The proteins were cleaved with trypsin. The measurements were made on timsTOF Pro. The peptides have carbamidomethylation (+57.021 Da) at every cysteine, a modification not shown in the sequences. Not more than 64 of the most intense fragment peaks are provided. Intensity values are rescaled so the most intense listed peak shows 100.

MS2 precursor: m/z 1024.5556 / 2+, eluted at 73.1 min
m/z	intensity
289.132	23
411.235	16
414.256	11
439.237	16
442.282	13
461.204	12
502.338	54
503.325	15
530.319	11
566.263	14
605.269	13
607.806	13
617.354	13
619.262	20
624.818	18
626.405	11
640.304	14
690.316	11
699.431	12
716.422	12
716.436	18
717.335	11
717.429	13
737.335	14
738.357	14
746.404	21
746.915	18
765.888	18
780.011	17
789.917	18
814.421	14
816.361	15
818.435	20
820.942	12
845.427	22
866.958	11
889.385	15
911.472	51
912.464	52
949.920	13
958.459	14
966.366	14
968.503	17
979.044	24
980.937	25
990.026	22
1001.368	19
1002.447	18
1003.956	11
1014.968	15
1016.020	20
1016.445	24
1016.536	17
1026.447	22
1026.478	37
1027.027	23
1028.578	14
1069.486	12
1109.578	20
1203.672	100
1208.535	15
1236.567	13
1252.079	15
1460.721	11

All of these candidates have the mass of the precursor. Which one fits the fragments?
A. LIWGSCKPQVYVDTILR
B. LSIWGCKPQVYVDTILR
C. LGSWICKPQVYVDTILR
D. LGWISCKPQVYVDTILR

Option A. Matched b and y ions: 10 for A, 7 for B, 7 for C and 8 for D.

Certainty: very strong, 99%
Marked peaks:
* 502.338 = y4
* 617.354 = y5
* 716.436 = y6
* 717.335 = b6
* 746.404 = y12^2+
* 789.917 = y13^2+
* 818.435 = y14^2+
* 845.427 = b7
* 911.472 = y15^2+
* 1016.020 = parent-17^2+
* 1203.672 = y10